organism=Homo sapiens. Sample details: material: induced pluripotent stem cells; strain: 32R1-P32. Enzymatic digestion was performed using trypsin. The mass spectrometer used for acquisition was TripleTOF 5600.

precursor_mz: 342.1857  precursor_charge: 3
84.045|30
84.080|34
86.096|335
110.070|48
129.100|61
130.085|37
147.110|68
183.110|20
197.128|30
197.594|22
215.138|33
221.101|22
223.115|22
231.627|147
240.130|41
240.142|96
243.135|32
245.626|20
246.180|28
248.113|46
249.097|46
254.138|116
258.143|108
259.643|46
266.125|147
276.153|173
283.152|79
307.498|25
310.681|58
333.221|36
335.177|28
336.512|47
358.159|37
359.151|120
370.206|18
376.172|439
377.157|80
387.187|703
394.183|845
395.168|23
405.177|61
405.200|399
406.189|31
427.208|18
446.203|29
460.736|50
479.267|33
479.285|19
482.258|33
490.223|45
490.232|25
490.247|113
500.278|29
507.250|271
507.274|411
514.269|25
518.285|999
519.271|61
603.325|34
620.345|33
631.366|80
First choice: HQQLLEEK
How sure: secure, 99%
Modifications: none
Calculated mass: 1023.5349 Da
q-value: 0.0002
From protein: Myosin-10 (MYH10, P35580)
Residues: 882-889
Peak labels:
imm. E-H2O: 84.045
imm. K-NH3: 84.080
imm. L/I: 86.096
imm. H: 110.070
y1-NH3: 130.085
y1: 147.110
b3 2+: 197.594
internal-LE-CO: 215.138
internal-LE: 243.135
b4-NH3 2+: 245.626
b2-H2O: 248.113
b2-NH3: 249.097
b4 2+: 254.138
y2-H2O: 258.143
y4 2+: 259.643
b2: 266.125
y2: 276.153
b5 2+: 310.681
p-NH3 3+: 336.512
internal-QQL: 370.206
b3-H2O: 376.172
b3-NH3: 377.157
y3-H2O: 387.187
b3: 394.183
y3: 405.200
b4-NH3: 490.247
y4-H2O: 500.278
b4: 507.274
y4: 518.285
b5-NH3: 603.325
b5: 620.345
y5: 631.366